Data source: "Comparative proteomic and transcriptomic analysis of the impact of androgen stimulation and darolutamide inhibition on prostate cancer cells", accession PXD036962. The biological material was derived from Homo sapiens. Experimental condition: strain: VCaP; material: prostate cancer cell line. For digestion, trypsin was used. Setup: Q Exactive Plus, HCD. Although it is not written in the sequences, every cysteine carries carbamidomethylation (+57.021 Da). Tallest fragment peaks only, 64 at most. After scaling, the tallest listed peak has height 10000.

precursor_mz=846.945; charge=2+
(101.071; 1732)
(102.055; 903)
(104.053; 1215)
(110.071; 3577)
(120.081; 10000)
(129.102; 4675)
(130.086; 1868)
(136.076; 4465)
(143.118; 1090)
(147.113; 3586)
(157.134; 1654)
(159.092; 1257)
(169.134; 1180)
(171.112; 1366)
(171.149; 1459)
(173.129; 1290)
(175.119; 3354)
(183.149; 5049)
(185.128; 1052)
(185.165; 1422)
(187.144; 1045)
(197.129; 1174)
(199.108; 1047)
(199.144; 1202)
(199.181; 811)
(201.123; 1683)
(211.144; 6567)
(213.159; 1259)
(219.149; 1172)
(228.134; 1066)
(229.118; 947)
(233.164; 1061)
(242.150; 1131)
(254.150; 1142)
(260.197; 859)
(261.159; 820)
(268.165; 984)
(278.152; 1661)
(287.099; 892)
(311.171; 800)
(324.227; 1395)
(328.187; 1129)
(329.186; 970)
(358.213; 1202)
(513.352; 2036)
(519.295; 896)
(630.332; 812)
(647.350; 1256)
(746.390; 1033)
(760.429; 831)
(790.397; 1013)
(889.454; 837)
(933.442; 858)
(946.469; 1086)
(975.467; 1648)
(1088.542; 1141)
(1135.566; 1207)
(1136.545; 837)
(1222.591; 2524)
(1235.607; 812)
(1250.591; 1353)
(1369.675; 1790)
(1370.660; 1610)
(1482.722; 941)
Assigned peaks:
120.081  imm. F
211.144  b2
183.149  a2
129.102  y1-H2O
147.113  y1
1222.591  y10
130.086  y1-NH3
1369.675  y11
101.071  imm. Q
278.152  y2
324.227  b3
647.350  y5
104.053  imm. M
1135.566  y9
358.213  int(PLF)
790.397  y13(2+)
1482.722  y12
519.295  y4
933.442  b8
760.429  y6
630.332  y5-NH3
Match: LPLFSSCQIQQLMK 99%
Stretches of unproven order: S6-Q8, Q11-L12
Further peaks fit a co-eluting peptide: VVEMFLNDWNSIAR, charge 2, m/z 847.42; its peaks: y1 175.119, b2 199.144, b3 328.187, y6 746.390, y8 975.467, y9 1088.542, y10 1235.607